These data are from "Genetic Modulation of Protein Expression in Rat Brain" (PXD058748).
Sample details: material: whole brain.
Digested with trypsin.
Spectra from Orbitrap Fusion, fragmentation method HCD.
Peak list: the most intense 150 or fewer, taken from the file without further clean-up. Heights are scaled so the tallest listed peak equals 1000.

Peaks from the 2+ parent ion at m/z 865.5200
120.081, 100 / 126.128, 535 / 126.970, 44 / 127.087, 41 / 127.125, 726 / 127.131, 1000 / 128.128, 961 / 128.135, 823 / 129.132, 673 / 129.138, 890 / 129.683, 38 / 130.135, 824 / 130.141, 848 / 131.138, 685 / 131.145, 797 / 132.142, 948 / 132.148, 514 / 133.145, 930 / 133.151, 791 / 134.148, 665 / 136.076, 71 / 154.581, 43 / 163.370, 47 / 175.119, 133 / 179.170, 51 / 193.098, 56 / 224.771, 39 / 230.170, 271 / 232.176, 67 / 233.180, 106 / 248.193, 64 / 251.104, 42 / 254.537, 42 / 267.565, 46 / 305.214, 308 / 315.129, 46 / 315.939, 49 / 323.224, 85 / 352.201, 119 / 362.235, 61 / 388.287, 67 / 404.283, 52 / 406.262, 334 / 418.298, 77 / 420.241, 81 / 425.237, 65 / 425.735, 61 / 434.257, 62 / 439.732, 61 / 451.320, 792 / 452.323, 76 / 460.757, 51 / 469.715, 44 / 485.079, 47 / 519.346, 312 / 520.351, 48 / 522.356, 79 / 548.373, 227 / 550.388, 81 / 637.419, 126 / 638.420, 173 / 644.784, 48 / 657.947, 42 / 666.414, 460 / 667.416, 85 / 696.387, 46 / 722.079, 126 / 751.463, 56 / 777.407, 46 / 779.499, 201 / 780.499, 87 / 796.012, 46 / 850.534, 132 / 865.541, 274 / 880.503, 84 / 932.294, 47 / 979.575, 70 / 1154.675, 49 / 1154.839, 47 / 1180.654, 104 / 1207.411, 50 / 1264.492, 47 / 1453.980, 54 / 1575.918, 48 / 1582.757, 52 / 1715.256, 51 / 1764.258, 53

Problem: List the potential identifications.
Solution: {"[TMTpro]-TLFLAENSVK[TMTpro]": "99%"}

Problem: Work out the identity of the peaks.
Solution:
451.32 y1 +K[TMTpro]
550.39 y2 +V
637.42 y3 +S
751.46 y4 +N
880.50 y5 +E
406.26 b1 +[TMTpro]-T
519.35 b2 +L
666.41 b3 +F
779.50 b4 +L
850.53 b5 +A
979.58 b6 +E
1180.65 b8 +NS
638.42 a3
315.13 internal AEN
120.08 imm. F
305.21 whole tag
126.13 reporter
127.13 reporter
127.13 reporter
128.13 reporter
128.14 reporter
129.13 reporter
129.14 reporter
130.14 reporter
130.14 reporter
131.14 reporter
131.15 reporter
132.14 reporter
132.15 reporter
133.15 reporter
133.15 reporter
134.15 reporter
452.32 y1+i
520.35 b2+i
667.42 b3+i
780.50 b4+i

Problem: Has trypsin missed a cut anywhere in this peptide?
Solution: Zero missed sites.

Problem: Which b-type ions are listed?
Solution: b1, b2, b3, b4, b5, b6 and b8.

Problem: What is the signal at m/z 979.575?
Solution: The ion at m/z 979.575 is b6, corresponding to the first 6 residues (TLFLAE), charge 1+.